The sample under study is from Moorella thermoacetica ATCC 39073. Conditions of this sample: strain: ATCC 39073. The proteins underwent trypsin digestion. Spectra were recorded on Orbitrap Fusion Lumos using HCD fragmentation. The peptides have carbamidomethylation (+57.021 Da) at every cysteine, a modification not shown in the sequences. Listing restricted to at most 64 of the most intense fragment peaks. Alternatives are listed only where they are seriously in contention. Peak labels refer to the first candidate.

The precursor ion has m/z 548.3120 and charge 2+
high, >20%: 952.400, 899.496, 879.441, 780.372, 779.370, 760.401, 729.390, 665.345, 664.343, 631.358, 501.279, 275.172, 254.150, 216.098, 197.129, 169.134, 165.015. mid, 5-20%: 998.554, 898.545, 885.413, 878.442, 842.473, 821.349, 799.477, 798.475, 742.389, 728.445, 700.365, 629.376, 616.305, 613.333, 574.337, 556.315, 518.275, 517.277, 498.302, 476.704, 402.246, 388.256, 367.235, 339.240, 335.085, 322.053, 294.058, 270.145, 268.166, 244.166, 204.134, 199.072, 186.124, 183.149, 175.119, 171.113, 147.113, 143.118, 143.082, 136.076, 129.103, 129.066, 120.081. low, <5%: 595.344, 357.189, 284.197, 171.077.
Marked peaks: 175.12 y_1 +R | 501.28 y_5 | 616.31 y_6 +D | 729.39 y_7 +I | 842.47 y_8 +L | 899.50 y_9 +G | 197.13 b_2 +PV | 254.15 b_3 +G | 367.24 b_4 +L | 595.34 b_6 +ID | 169.13 a_2 | 339.24 a_4 | 270.15 int(PAT) | 284.20 int(GLI)
Best match: PVGLIDPATGR [secure]
Formula: C48H82N14O15
Theoretical neutral mass: 1094.6084 Da
Error: +0.9 ppm
Share of listed intensity explained: 35%
Bonds covered: 6 of 10
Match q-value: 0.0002
Measured neutral mass: 1094.609 Da